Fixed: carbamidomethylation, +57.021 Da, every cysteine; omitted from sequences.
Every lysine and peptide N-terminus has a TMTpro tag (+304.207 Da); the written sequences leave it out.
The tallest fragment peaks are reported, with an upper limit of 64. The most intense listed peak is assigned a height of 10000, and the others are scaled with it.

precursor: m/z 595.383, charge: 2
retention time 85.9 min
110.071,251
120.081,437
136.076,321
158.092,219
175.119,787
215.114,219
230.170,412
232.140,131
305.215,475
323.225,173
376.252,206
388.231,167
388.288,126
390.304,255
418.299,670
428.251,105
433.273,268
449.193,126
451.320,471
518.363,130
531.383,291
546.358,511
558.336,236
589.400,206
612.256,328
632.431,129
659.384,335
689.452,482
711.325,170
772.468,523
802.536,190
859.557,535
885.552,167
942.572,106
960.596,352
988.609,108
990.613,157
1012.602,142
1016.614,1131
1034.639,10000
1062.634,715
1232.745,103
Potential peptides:
1. LITGLGVGR (confidence 0.99)
Chemical formula: C47[13C]7H97N13[15N]2O14 | Calculated monoisotopic mass: 1188.7515 Da | Intensity explained: 25% | Backbone bonds with an ion: 8 of 8 | Species: Mus musculus
Labelled peaks: 158.092 y1-NH3, 175.119 y1, 215.114 y2-NH3, 232.140 y2, 305.215 tag ion, 388.231 y4, 390.304 a1, 418.299 b1, 531.383 b2, 558.336 y6, 632.431 b3, 659.384 y7, 689.452 b4, 772.468 y8, 802.536 b5, 859.557 b6

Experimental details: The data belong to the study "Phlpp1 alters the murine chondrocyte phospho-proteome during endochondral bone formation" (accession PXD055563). Species of origin: Mus musculus. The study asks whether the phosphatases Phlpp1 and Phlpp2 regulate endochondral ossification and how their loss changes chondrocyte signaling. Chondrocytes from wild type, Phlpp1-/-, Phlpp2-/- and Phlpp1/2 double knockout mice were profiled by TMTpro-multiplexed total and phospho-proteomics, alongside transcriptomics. The sample: material: chondrocytes; extract: total protein (unenriched); fraction: 07. The protein sample was treated with trypsin for digestion. Mass spectrometer: Orbitrap Fusion Lumos.